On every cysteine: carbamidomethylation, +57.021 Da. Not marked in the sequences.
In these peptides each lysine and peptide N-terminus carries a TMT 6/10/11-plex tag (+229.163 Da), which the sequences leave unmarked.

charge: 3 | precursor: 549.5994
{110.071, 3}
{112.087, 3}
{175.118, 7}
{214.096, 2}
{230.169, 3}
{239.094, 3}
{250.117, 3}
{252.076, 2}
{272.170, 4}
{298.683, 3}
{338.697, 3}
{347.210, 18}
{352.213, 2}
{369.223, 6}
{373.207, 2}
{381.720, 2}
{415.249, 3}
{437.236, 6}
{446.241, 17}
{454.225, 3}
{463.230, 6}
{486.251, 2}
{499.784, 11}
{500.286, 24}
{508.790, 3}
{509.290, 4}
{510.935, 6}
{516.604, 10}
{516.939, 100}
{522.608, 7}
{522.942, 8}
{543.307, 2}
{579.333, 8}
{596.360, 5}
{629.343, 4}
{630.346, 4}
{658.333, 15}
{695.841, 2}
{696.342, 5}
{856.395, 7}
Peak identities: y1 175.118 | y2 272.170 | y5 596.360 | y5++ 298.683 | y6++ 347.210 | b2 415.249 | b3 543.307 | b4 658.333 | y5-NH3 579.333 | y6-NH3++ 338.697 | y7-H3PO4++ 381.720 | y8-H3PO4++ 446.241 | b6-H3PO4 856.395 | prec-H3PO4+++ 516.939 | immonium R-NH3 112.087 | tag ion 230.169
Putative peptide: GQQDES(ph)PPARPR, 99%
Modified residues: phosphorylation on S6
Elemental formula: C62[13C]4H109N21[15N]O25P
Explained intensity: 61%
Backbone bonds with an ion: 7 of 11
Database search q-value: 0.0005
Protein match: Pre-mRNA-splicing factor CWC22 homolog (cwc22, Q08C72)
Position in protein: 869-880
Organism: Danio rerio
Observed mass: 1645.776 Da

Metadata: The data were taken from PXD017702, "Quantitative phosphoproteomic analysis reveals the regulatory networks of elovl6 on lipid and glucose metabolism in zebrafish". Sample origin: Danio rerio. Sample details: material: liver; extract: IMAC phosphopeptide enrichment; tmt mix: wild type and elovl6 knockout livers. Digestion enzyme: trypsin. Which instrument and fragmentation? Q Exactive Plus and HCD.